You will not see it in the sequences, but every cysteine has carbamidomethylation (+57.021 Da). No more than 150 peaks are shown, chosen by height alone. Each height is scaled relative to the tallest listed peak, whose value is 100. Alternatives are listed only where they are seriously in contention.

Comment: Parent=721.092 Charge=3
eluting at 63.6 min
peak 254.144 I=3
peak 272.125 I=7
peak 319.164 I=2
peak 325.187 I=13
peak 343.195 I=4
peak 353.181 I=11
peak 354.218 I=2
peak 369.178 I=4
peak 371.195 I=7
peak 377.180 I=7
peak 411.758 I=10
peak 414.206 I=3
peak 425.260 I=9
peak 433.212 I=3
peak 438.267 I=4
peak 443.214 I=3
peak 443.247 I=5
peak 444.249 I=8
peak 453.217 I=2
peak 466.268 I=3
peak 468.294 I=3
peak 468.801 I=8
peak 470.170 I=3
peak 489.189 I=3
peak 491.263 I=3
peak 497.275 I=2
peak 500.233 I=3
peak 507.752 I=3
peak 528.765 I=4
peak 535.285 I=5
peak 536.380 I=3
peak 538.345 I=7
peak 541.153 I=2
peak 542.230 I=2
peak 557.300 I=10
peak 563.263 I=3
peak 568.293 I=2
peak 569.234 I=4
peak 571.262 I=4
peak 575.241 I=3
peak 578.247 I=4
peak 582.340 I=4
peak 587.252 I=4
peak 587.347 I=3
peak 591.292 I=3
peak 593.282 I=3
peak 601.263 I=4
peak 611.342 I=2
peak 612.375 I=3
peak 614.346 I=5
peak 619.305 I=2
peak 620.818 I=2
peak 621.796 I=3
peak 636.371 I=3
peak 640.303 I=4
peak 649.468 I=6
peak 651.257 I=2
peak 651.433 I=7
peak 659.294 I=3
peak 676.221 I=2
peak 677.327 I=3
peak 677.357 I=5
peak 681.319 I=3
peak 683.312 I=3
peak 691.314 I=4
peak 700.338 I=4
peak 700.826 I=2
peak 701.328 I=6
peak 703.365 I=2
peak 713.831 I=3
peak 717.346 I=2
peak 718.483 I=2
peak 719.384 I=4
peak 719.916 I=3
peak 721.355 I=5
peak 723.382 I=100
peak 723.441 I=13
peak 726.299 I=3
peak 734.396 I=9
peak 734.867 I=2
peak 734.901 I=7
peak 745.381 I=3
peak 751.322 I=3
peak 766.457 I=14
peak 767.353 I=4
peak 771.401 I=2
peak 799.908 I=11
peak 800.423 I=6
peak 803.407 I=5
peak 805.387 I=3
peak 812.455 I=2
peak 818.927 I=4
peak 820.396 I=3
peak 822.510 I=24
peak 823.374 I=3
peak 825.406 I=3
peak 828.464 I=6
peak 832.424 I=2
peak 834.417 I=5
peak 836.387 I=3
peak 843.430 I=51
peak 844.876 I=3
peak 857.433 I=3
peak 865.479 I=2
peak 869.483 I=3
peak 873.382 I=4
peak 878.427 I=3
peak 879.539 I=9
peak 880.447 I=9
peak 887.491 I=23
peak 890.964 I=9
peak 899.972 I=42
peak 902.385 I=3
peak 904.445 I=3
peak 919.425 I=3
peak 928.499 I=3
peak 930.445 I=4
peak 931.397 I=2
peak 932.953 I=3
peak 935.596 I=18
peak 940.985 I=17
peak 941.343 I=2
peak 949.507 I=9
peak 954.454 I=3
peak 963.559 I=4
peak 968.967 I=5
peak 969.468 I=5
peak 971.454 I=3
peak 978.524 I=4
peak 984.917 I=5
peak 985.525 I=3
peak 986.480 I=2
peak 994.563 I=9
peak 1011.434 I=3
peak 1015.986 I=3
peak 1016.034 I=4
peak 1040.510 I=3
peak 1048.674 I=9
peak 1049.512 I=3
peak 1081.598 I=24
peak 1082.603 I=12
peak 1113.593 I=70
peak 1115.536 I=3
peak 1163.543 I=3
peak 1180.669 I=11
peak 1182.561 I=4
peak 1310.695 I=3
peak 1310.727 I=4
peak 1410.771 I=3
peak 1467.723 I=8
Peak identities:
- 411.758: b8^2
- 444.249: y8^2
- 497.275: b5
- 536.380: int. PILVL
- 557.300: y10^2
- 649.468: int. PILVLI
- 677.357: y6
- 723.441: b7
- 822.510: b8
- 869.483: y8-18
- 887.491: y8
- 935.596: b9
- 1048.674: b10
- 1113.593: y10
Proposed sequence: GDKVPILVLIPEPLTQSVSR
Certainty: 90%
Also possible: none in contention
Mods: none; Elemental formula: C98H169N25O29; Theoretical neutral mass: 2160.2518 Da; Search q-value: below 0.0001; Residues whose order the peaks leave open: G1-P5, P11-E12, P13-L14, T15-R20

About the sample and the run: Organism(s): Arabidopsis thaliana. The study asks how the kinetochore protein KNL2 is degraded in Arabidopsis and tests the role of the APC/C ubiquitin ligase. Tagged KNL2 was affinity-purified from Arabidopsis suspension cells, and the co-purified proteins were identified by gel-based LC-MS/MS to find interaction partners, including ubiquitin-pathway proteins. The digest was prepared with trypsin. Measured on maXis.